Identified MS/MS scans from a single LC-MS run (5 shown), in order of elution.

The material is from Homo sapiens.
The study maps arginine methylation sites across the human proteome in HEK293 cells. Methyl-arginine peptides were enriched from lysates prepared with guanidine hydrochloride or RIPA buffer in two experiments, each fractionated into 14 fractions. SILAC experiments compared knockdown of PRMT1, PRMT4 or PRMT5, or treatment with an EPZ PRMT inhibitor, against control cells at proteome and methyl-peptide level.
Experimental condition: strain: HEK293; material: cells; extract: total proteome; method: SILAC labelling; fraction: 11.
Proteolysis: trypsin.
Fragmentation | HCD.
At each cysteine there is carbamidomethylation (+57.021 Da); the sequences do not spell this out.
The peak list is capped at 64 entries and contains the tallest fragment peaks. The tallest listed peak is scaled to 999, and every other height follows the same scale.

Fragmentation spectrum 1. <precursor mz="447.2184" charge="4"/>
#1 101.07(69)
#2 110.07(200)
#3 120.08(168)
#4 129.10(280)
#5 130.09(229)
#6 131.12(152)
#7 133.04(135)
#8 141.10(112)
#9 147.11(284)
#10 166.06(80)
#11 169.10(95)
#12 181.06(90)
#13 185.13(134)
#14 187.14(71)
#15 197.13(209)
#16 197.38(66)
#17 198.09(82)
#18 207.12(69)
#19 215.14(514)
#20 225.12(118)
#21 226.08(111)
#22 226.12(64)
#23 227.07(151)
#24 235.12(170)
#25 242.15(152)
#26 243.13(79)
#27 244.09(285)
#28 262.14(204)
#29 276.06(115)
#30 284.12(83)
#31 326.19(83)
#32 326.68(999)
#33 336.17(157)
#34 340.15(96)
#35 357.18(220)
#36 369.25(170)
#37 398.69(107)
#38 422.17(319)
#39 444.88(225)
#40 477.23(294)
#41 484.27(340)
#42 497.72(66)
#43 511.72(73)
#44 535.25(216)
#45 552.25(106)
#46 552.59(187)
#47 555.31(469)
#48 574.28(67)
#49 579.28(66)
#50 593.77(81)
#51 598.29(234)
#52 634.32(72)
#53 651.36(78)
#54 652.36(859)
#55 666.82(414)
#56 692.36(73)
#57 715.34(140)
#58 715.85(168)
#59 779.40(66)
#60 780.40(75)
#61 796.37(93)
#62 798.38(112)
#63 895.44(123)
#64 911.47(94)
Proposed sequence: LQDPHEREFVICDK (0.99)
Protein's organism: Homo sapiens; Neutral mass: 1784.844 Da
Peak annotations: y10++ at 666.82 | y3+ at 422.17 | y11+++ at 477.23 | y1+ at 147.11 | y1-H2O+ at 129.10 | y9++ at 598.29 | y1-NH3+ at 130.09 | y10+++ at 444.88 | b3+ at 357.18 | y4+ at 535.25 | y2+ at 262.14 | H immonium at 110.07 | y11++ M+1 at 715.85 | F immonium at 120.08 | b2+ at 242.15 | y11++ at 715.34 | C(cam) immonium at 133.04 | b2-NH3+ at 225.12 | b3-NH3+ at 340.15 | int. PHEREF at 796.37 | y5+ at 634.32 | Q immonium at 101.07

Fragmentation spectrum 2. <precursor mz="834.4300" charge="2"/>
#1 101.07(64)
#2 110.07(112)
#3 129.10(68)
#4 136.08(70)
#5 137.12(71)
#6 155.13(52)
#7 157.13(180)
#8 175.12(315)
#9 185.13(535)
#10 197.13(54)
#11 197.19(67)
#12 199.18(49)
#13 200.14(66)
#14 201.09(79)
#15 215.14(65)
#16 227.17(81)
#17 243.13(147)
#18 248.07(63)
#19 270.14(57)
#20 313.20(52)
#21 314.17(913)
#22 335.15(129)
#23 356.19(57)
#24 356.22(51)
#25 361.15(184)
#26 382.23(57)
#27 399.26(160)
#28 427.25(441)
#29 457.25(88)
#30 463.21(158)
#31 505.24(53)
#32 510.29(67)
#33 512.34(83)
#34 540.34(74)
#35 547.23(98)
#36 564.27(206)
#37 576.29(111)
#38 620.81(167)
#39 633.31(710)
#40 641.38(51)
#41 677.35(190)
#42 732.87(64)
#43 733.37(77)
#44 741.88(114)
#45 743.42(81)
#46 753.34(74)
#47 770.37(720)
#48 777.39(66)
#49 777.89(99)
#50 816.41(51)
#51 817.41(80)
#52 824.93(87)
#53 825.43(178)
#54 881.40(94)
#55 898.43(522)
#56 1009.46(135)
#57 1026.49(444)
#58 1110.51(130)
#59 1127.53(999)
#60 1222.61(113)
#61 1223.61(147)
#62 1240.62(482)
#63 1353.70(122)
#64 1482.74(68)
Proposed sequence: LAELLTQQHGLQCR isolated at M+1 (0.90)
Protein's organism: Homo sapiens; Neutral mass: 1666.845 Da (M+1 peak)
Peak annotations: y9+ at 1127.53 | b3+ at 314.17 | y6+ at 770.37 | y5+ at 633.31 | b2+ at 185.13 | y7+ at 898.43 | y10+ at 1240.62 | y8+ at 1026.49 | b4+ at 427.25 | y1+ at 175.12 | y9++ at 564.27 | y11++ at 677.35 | a2+ at 157.13 | p-NH3++ at 825.43 | y10++ at 620.81 | a4+ at 399.26 | y3+ at 463.21 | int. EL at 243.13 | y10-H2O+ M+1 at 1223.61 | y8-NH3+ at 1009.46 | y9-NH3+ at 1110.51 | y2+ at 335.15 | y11+ at 1353.70 | y12++ at 741.88 | y10-H2O+ at 1222.61 | H immonium at 110.07 | y4+ at 576.29 | y13++ M+1 at 777.89 | y7-NH3+ at 881.40 | p-H2O++ at 824.93 | a5+ at 512.34 | int. LL at 227.17 | int. AE at 201.09 | y12-H2O++ M+1 at 733.37 | y6-NH3+ at 753.34 | b5+ at 540.34 | y12+ at 1482.74 | y13++ at 777.39 | int. LT at 215.14 | Q immonium at 101.07 | y12-H2O++ at 732.87 | int. LT-H2O at 197.13 | y8-NH3++ at 505.24 | int. ELL at 356.22 | b6+ at 641.38 | int. LL-CO at 199.18

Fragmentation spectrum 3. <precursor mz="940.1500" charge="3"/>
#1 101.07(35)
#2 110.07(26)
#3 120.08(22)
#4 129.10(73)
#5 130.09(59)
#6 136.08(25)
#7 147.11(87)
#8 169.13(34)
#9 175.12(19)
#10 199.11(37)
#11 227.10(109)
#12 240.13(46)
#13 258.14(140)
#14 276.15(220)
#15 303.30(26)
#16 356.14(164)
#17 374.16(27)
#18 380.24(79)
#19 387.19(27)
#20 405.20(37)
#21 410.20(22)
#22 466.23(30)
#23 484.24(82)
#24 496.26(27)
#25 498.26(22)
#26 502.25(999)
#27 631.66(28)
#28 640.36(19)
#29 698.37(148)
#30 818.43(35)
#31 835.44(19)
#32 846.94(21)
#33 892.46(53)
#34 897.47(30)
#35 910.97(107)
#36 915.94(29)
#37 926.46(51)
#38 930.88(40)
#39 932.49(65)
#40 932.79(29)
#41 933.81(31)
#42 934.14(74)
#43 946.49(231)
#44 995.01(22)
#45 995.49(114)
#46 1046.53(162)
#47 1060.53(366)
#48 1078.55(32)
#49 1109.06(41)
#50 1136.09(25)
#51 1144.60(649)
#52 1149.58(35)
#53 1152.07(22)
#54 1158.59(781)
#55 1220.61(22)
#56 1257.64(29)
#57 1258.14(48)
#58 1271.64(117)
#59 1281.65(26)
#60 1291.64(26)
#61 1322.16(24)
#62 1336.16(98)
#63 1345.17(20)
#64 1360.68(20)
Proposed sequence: GAQGALPERDASRGGLVGQAPMPVPEEK isolated at M+1 (0.90)
Protein's organism: Homo sapiens; Neutral mass: 2817.428 Da (M+1 peak)
Peak annotations: y4+ at 502.25 | b24++ at 1158.59 | b22++ at 1060.53 | b20++ at 946.49 | y2+ at 276.15 | int. PEE at 356.14 | y6+ at 698.37 | y2-H2O+ at 258.14 | b26++ at 1271.64 | b10+ at 995.49 | int. PE at 227.10 | b19++ at 910.97 | b27++ at 1336.16 | y1+ at 147.11 | y4-H2O+ at 484.24 | p-NH3+++ at 934.14 | y1-H2O+ at 129.10 | y1-NH3+ at 130.09 | y8+ at 926.46 | b23++ at 1109.06 | int. PE-CO at 199.11 | y3+ at 405.20 | b17++ at 818.43 | a2+ at 101.07 | p-H2O+++ at 933.81 | y3-H2O+ at 387.19 | y12+ at 1281.65 | b13-H2O+ at 1291.64 | b6+ at 498.26 | y22-NH3++ at 1152.07 | b21++ at 995.01 | b18++ at 846.94 | y26++ at 1345.17

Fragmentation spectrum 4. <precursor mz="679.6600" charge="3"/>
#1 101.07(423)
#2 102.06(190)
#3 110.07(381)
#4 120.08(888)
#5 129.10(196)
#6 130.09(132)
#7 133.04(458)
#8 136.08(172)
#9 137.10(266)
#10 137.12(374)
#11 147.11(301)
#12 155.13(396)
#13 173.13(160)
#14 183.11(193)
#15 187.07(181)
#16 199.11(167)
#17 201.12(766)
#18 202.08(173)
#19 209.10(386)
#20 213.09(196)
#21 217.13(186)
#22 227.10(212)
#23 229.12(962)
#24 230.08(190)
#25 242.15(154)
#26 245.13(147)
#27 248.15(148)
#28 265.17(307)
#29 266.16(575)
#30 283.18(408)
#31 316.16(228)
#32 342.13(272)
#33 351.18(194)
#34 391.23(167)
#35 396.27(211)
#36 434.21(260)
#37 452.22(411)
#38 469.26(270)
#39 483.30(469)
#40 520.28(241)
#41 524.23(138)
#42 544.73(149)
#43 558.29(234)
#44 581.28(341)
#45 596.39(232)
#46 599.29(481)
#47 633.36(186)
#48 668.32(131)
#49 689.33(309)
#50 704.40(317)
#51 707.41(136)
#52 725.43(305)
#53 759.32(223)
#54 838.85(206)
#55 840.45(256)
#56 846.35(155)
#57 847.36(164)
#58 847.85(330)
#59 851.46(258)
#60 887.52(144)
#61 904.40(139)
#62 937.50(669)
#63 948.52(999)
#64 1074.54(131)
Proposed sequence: HAAATFCSNQPFALEMIK isolated at M+1 (0.90)
Protein's organism: Homo sapiens; Neutral mass: 2035.958 Da (M+1 peak)
Peak annotations: y8+ at 948.52 | F immonium at 120.08 | b6+ at 599.29 | C(cam) immonium at 133.04 | Q immonium at 101.07 | b5+ at 452.22 | b2+ at 209.10 | H immonium at 110.07 | b6-H2O+ at 581.28 | y6+ at 704.40 | int. PFALEM at 689.33 | y1+ at 147.11 | b5-H2O+ at 434.21 | y7+ at 851.46 | y4+ at 520.28 | int. PFALE at 558.29 | int. PFA at 316.16 | b7+ at 759.32 | y1-H2O+ at 129.10 | b4+ at 351.18 | E immonium at 102.06 | y5+ at 633.36 | y3+ at 391.23 | b8+ M+1 at 847.36 | b8+ at 846.35 | b10++ at 544.73 | y1-NH3+ at 130.09

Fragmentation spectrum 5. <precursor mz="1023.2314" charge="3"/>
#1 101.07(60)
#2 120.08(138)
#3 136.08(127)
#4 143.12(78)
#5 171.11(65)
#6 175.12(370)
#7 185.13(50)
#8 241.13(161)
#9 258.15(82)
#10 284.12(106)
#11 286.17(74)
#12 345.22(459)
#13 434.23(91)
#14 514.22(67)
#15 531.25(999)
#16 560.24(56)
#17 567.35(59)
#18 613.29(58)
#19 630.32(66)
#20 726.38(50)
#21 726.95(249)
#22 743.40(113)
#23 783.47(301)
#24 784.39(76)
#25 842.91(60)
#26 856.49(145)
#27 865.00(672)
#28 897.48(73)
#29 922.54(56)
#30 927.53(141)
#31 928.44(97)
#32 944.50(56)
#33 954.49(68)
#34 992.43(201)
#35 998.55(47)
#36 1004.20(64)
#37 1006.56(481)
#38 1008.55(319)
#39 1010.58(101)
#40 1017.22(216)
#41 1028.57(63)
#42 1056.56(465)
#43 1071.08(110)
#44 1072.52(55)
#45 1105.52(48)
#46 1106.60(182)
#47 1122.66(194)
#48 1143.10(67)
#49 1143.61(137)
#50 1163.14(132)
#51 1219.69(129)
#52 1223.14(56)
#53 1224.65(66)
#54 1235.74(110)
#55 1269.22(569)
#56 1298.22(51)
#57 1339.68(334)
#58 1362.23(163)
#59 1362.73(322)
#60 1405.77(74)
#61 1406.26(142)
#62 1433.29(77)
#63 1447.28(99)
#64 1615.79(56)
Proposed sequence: TRTGDVLLAEPADFESLLLSRPVLEGLR (0.90)
Protein's organism: Homo sapiens; Neutral mass: 3066.672 Da
Peak annotations: b5+ at 531.25 | y15++ at 865.00 | y23++ at 1269.22 | y18++ at 1006.56 | b10+ at 1056.56 | y3+ at 345.22 | y1+ at 175.12 | b13+ at 1339.68 | b25++ M+1 at 1362.73 | y7+ at 783.47 | y13++ at 726.95 | p-H2O+++ at 1017.22 | y10-NH3+ at 1122.66 | y20++ at 1106.60 | b25++ at 1362.23 | b2-NH3+ at 241.13 | b8+ at 856.49 | y26++ M+1 at 1406.26 | b9+ at 927.53 | F immonium at 120.08 | b21++ M+1 at 1143.61 | y21++ at 1163.14 | y22++ at 1219.69 | b7+ at 743.40 | y11-NH3+ at 1235.74 | y19++ at 1071.08 | int. PAD at 284.12 | b27++ at 1447.28 | b2+ at 258.15 | int. GL-CO at 143.12 | y26++ at 1405.77 | b5-NH3+ at 514.22 | b21++ at 1143.10 | b6+ at 630.32 | b12+ at 1224.65 | int. GL at 171.11 | a10+ at 1028.57 | b16-H2O++ at 842.91 | b6-NH3+ at 613.29 | b15+ at 1615.79 | int. PADFE at 560.24 | y8-NH3+ at 922.54 | int. LA at 185.13 | b7-NH3+ at 726.38